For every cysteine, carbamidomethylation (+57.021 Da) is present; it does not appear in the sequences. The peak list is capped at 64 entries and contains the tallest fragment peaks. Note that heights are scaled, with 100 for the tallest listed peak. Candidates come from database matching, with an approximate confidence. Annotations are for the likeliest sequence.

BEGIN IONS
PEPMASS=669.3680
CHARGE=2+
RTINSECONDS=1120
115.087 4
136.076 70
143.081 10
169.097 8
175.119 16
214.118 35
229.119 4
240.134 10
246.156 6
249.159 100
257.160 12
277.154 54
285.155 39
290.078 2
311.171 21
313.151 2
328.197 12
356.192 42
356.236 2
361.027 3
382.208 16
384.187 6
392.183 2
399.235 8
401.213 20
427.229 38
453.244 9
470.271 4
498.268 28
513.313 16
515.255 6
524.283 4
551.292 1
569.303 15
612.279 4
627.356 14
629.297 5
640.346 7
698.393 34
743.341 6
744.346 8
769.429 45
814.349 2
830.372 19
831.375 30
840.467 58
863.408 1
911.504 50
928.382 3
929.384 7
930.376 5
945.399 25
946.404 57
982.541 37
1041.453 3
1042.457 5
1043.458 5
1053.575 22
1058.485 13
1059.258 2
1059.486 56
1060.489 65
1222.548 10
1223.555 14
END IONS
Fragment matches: 175.119 [y1+]; 246.156 [y2+]; 513.313 [y5+]; 627.356 [y6+]; 698.393 [y7+]; 769.429 [y8+]; 840.467 [y9+]; 911.504 [y10+]; 982.541 [y11+]; 1053.575 [y12+]; 143.081 [b2+]; 214.118 [b3+]; 285.155 [b4+]; 356.192 [b5+]; 427.229 [b6+]; 498.268 [b7+]; 569.303 [b8+]; 640.346 [b9+]; 328.197 [y3-NH3+]; 399.235 [y4-NH3+]; 551.292 [b8-H2O+]; 115.087 [a2+]; 257.160 [a4+]; 470.271 [a7+]; 169.097 [int(PA)]; 382.208 [int(NPAV)]
Proposed peptide: AAAAAAAAAANPAVAR
Estimated probability: 0.99
Modifications: none; Chemical formula: C56H96N20O18; Error: +0.2 ppm; Cleavages seen: 12 of 15; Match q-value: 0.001; Protein: Polyadenylate-binding protein (NEZAVI_LOCUS14044, A0A9P0HQM8); Termini: one end was not made by the enzyme

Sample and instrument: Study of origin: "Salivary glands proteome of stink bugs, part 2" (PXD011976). Species sampled: Nezara viridula. The sample: material: salivary glands; sex and stage: mature female; extract: soluble protein extract, trypsin digest. The protease here was trypsin. MS instrument: Q Exactive Plus.